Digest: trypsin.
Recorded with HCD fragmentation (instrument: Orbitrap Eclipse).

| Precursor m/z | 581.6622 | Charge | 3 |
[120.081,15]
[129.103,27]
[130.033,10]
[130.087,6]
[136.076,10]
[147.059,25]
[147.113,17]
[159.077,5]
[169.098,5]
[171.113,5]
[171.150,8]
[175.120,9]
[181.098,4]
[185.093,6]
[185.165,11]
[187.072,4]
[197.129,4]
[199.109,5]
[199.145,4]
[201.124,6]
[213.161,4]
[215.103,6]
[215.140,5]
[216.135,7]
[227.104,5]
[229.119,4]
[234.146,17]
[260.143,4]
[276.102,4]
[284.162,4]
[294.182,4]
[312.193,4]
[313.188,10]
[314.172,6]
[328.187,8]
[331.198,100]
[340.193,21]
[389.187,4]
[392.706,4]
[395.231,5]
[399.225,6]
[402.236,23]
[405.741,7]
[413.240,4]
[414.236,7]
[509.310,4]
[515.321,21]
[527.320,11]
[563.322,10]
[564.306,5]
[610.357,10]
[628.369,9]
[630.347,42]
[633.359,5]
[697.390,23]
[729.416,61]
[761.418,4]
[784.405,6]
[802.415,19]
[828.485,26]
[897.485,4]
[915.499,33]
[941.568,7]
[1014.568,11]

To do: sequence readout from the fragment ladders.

Precursor (3+) at m/z 581.6622: neutral mass 1741.965 Da.

y-ion ladder, read starting at the C-terminus, from H2O plus a proton (19.018):
y1 147.113: +128.095 = K
y2 234.146: +87.033 = S
y3 331.198: +97.052 = P
y4 402.236: +71.038 = A
y5 515.321: +113.085 = L/I
y6 630.347: +115.026 = D
y7 729.416: +99.069 = V
y8 828.485: +99.069 = V
y9 941.568: +113.083 = L/I
Delta (MH+ - last y): 801.40 = a gap that this step does not resolve

b ions in order from the N-terminus, measured from a proton (1.007):
b2 216.135: +215.128 = maybe K + S; order not shown
b3 313.188: +97.053 = P
b4 414.236: +101.048 = T
b5 527.320: +113.084 = L/I
b6 628.369: +101.049 = T
b? 802.415: +174.046 = a gap consistent with S + S
b? 915.499: +113.084 = L/I
b? 1014.568: +99.069 = V

These singly charged ions give only part of the sequence: <215.128>PTLT<174.046>LVVDLAPSK. Mass does not tell L from I, so L stands for either.

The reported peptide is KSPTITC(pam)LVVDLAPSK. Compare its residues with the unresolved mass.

The gap of 215.128 is KS, calculated 215.127.
The gap of 174.046 is C(pam), calculated 174.046.
Peptide mass: 1741.965 Da (calculated).

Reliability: highly likely, 90%
Peak assignments:
331.20	y3
729.42	y7
630.35	y6
915.50	b8
129.10	y1-18
828.49	y8
402.24	y4
515.32	y5
802.42	b7
147.11	y1
234.15	y2
1014.57	b9
185.17	internal-LV-28
527.32	b5
313.19	b3
610.36	b6-18
628.37	b6
171.15	internal-VV-28
328.19	internal-VDL
405.74	y8-18^2
216.14	b2
941.57	y9
414.24	b4
130.09	y1-17
399.23	internal-SPTI
314.17	y3-17
784.41	b7-18
201.12	internal-DL-28
185.09	internal-SP
215.10	internal-VD
215.14	internal-TI
169.10	internal-AP
199.11	b2-17
413.24	internal-PTIT
229.12	internal-DL
897.49	b8-18
199.15	internal-VV
312.19	internal-PTI
276.10	internal-TC(pam)
392.71	b7-18^2
509.31	b5-18
213.16	internal-LV
197.13	internal-TI-18
389.19	internal-ITC(pam)
294.18	internal-PTI-18